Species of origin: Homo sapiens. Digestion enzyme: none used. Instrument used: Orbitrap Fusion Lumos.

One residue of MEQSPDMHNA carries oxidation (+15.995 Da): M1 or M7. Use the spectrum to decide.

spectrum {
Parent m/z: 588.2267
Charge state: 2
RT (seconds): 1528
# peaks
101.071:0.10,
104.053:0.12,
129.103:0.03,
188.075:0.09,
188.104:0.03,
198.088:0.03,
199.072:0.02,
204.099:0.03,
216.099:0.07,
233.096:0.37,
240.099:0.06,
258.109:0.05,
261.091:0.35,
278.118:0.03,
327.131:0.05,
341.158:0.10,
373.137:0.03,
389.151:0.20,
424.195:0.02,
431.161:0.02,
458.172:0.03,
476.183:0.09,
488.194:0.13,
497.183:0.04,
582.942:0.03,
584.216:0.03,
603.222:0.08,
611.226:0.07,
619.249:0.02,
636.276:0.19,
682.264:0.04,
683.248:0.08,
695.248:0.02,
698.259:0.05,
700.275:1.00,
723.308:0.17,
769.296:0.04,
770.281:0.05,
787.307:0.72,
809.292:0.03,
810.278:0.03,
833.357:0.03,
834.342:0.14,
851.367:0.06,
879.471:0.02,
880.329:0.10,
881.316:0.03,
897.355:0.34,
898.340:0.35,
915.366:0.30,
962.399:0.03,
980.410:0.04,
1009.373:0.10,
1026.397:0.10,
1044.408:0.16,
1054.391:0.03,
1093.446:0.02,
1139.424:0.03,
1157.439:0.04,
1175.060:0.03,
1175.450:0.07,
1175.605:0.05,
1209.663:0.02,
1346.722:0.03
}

Fits M7, not M1: b2 at 261.091, y6 at 700.275 and y7 at 787.307. The site is M7: MEQSPDM[+15.9949]HNA.

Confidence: 99%
Matched peaks: {"101.071": "immonium Q", "104.053": "immonium M", "188.104": "int(QS-CO)", "198.088": "int(QS-H2O)", "204.099": "y2", "216.099": "int(QS)", "233.096": "a2", "240.099": "int(EQ-H2O)", "258.109": "int(EQ)", "261.091": "b2", "341.158": "y3", "389.151": "b3", "424.195": "y4-CH4SO", "458.172": "b4-H2O", "476.183": "b4", "488.194": "y4", "497.183": "int(PDM[+15.9949]H)", "603.222": "y5", "611.226": "int(PDM[+15.9949]HN)", "636.276": "y6-CH4SO", "682.264": "y6-H2O", "683.248": "y6-NH3", "700.275": "y6", "723.308": "y7-CH4SO", "769.296": "y7-H2O", "770.281": "y7-NH3", "787.307": "y7", "851.367": "y8-CH4SO", "897.355": "y8-H2O", "898.340": "y8-NH3", "915.366": "y8", "980.410": "y9-CH4SO", "1026.397": "y9-H2O", "1044.408": "y9", "1175.450": "parent"}